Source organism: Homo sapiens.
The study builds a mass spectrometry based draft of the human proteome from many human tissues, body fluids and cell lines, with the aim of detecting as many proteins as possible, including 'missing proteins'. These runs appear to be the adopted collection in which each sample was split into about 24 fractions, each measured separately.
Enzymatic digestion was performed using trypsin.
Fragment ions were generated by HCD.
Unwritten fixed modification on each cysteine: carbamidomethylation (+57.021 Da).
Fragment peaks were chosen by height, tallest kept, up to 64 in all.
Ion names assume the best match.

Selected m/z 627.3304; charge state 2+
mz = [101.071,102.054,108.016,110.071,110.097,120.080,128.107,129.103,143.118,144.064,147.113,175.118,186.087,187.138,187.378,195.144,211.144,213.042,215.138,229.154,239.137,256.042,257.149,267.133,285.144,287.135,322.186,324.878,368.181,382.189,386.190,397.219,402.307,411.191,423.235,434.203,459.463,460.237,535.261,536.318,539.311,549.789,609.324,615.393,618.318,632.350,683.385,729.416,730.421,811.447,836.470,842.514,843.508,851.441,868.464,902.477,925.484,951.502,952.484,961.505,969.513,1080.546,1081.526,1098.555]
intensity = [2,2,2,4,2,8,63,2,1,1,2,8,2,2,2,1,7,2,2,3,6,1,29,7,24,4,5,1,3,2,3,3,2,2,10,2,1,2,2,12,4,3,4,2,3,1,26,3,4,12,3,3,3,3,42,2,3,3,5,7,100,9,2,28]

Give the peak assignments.
175.118 = y1 +R, 322.186 = y2 +F, 423.235 = y3 +T, 536.318 = y4 +L, 683.385 = y5 +F, 811.447 = y6 +Q, 868.464 = y7 +G, 969.513 = y8 +T, 1098.555 = y9 +E, 285.144 = b2 +(+42.01)-LE, 386.190 = b3 +T, 397.219 = y6-H2O²⁺, 851.441 = y7-NH3, 951.502 = y8-H2O, 952.484 = y8-NH3, 1080.546 = y9-H2O, 1081.526 = y9-NH3, 267.133 = b2-H2O, 368.181 = b3-H2O, 128.107 = a1, 257.149 = a2, 618.318 = precursor-H2O²⁺, 186.087 = int(GQ), 215.138 = int(LT), 287.135 = int(TGQ), 434.203 = int(TGQF), 101.071 = imm. Q, 102.054 = imm. E, 120.080 = imm. F

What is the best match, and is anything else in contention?
(+42.01)-LETGQFLTFR (prob. 99%)

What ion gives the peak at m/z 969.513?
m/z 969.513 is identified as y8, representing the last 8 residues (TGQFLTFR), charge 1+.